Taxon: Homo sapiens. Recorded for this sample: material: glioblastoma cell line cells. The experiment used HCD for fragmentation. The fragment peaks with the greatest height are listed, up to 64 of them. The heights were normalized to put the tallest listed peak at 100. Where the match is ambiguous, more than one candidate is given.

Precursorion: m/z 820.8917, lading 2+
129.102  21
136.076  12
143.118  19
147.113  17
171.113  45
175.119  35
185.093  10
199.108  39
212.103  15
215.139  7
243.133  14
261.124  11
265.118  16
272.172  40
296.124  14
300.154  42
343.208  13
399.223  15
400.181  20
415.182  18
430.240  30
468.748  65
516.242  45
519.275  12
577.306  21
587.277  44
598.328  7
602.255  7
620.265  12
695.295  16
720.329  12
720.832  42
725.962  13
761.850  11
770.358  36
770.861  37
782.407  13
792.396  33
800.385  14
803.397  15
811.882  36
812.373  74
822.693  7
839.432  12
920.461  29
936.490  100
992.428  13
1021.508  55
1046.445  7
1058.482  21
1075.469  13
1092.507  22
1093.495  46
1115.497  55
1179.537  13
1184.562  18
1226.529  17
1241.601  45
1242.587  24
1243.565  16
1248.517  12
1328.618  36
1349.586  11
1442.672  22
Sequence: TPNSGYTQSQFSAPR - 0.99
Formula: C70H105N21O25; Calculated monoisotopic mass: 1639.7590 Da; Error: +6.0 ppm; Residues whose order the peaks leave open: S9-Q10
Fragment assignments:
- precursor-NH3(2+), 812.373
- y9, 1021.508
- y11, 1241.601
- a2, 171.113
- y2, 272.172
- b2, 199.108
- y14(2+)+i, 770.861
- precursor-H2O(2+), 811.882
- y14(2+), 770.358
- y12, 1328.618
- y1, 175.119
- y7, 792.396
- y4, 430.240
- y8, 920.461
- y13, 1442.672
- y5, 577.306
- b4, 400.181
- y10, 1184.562
- YT internal, 265.118
- PN internal, 212.103
- b3-NH3, 296.124
- y3, 343.208
- b6, 620.265
- immonium Y, 136.076
- y14-NH3(2+), 761.850
- b6-H2O, 602.255
- b10-H2O, 1046.445